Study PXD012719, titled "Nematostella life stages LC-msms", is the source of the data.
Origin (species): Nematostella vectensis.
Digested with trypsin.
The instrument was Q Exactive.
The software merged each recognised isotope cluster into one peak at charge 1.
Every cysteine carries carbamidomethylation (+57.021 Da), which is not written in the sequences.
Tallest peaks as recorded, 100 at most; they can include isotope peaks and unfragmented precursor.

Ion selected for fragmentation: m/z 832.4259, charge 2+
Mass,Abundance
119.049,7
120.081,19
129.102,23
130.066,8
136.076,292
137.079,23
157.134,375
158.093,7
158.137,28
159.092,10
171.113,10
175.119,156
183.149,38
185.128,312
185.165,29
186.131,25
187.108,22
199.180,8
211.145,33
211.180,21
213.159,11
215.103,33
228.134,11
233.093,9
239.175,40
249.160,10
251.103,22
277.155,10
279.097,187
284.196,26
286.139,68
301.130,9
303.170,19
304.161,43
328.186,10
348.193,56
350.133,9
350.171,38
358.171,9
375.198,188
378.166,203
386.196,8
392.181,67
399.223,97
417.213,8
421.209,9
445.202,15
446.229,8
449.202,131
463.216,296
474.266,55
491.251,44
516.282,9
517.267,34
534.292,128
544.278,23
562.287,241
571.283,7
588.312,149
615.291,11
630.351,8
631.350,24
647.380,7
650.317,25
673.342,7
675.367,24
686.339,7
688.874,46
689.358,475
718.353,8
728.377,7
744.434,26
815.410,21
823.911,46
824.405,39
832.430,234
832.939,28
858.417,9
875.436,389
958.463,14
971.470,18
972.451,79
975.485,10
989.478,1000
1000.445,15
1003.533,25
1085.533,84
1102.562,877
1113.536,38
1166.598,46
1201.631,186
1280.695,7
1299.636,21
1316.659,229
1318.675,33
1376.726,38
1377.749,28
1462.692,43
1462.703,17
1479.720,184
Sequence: AIYDVINWTNVAER
Reliability: near certain
Mods: none | Theoretical neutral mass: 1662.8366 Da | Matched intensity: 86% | Bond coverage: 12 of 13 | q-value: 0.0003 | Protein: Superoxide dismutase (NEMVEDRAFT_v1g236349, A7RHP7) | Location: 202-215 | Organism: Nematostella vectensis | Neutral mass: 1662.837 Da | Order taken from the database: A1-I2
Peak assignments: [(989.478, "y8"), (1102.562, "y9"), (689.358, "y6"), (875.436, "y7"), (157.134, "a2"), (185.128, "b2"), (463.216, "b4"), (136.076, "imm. Y"), (562.287, "b5"), (832.430, "parent++"), (1316.659, "y11"), (378.166, "int YDV"), (375.198, "y3"), (279.097, "int YD"), (1201.631, "y10"), (1479.720, "y12"), (175.119, "y1"), (588.312, "y5"), (534.292, "a5"), (1085.533, "y9-NH3"), (972.451, "y8-NH3"), (392.181, "int IYD"), (348.193, "b3"), (474.266, "y4"), (823.911, "parent-NH3++"), (491.251, "int IYDV"), (1462.692, "y12-NH3"), (304.161, "y2"), (215.103, "int DV"), (185.165, "int VI-CO"), (158.137, "a2 M+1"), (650.317, "y11-NH3++"), (186.131, "b2 M+1"), (675.367, "b6"), (544.278, "b5-H2O"), (137.079, "imm. Y M+1"), (251.103, "int YD-CO"), (187.108, "int DV-CO"), (1299.636, "y11-NH3"), (971.470, "y8-H2O"), (958.463, "b8-NH3"), (213.159, "int VI"), (228.134, "int IN"), (975.485, "b8"), (249.160, "int IY-CO"), (171.113, "int VA"), (328.186, "int DVI"), (159.092, "imm. W"), (277.155, "int IY"), (358.171, "y3-NH3"), (301.130, "int NW"), (858.417, "y7-NH3"), (647.380, "a6"), (158.093, "y1-NH3"), (571.283, "y5-NH3")]